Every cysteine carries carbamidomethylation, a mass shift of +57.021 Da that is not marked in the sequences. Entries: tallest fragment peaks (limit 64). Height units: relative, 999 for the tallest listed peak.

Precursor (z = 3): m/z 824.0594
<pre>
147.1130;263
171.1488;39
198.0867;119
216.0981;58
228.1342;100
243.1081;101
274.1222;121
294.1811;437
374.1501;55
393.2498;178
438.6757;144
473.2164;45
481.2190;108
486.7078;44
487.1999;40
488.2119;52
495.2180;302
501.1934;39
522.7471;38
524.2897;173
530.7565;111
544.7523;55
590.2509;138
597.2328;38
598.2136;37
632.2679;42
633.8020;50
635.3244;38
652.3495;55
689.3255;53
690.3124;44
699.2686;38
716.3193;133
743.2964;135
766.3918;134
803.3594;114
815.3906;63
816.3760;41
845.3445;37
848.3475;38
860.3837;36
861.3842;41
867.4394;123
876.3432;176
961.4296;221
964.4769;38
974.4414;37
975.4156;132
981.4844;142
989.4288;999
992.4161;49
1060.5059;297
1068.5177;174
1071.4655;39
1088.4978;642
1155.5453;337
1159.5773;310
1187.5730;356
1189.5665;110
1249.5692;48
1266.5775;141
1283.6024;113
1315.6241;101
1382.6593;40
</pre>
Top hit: ICCRVNGEVVQSSNTNQMVFK
Chance of being right: 99%
Also possible: -
Mass error: +0.0 ppm; Cleavages seen: 18 of 20; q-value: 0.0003; Protein match: Fumarylacetoacetate hydrolase domain containing 2A (FAHD2A, A0A5F5PJB5); Species: Equus caballus; Neutral mass: 2469.156 Da; Order not shown by the fragments: I1-C2, C3-R4
Fragment matches:
<pre>
147.1130;263 = y1
171.1488;39 = ?
198.0867;119 = int(QS-H2O)
216.0981;58 = int(QS)
228.1342;100 = int(VQ)
243.1081;101 = int(NQ)
274.1222;121 = b2
294.1811;437 = y2
374.1501;55 = int(NQM)
393.2498;178 = y3
438.6757;144 = ?
473.2164;45 = int(NQMV)
481.2190;108 = ?
486.7078;44 = b8-NH3^2+
487.1999;40 = ?
488.2119;52 = ?
495.2180;302 = b8^2+
501.1934;39 = ?
522.7471;38 = ?
524.2897;173 = y4
530.7565;111 = ?
544.7523;55 = b9^2+
590.2509;138 = b4
597.2328;38 = ?
598.2136;37 = ?
632.2679;42 = ?
633.8020;50 = ?
635.3244;38 = y5-NH3
652.3495;55 = y5
689.3255;53 = b5
690.3124;44 = ?
699.2686;38 = ?
716.3193;133 = ?
743.2964;135 = ?
766.3918;134 = y6
803.3594;114 = b6
815.3906;63 = ?
816.3760;41 = ?
845.3445;37 = ?
848.3475;38 = ?
860.3837;36 = b7
861.3842;41 = ?
867.4394;123 = y7
876.3432;176 = ?
961.4296;221 = a8
964.4769;38 = ?
974.4414;37 = ?
975.4156;132 = ?
981.4844;142 = y8
989.4288;999 = b8
992.4161;49 = ?
1060.5059;297 = a9
1068.5177;174 = y9
1071.4655;39 = b9-NH3
1088.4978;642 = b9
1155.5453;337 = y10
1159.5773;310 = a10
1187.5730;356 = b10
1189.5665;110 = ?
1249.5692;48 = ?
1266.5775;141 = y11-NH3
1283.6024;113 = y11
1315.6241;101 = b11
1382.6593;40 = ?
</pre>

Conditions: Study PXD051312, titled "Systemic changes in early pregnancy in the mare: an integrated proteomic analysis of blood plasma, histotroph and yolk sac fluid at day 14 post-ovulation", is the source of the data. Sampled organism(s): Equus caballus. Digest: trypsin. Fragmentation | HCD.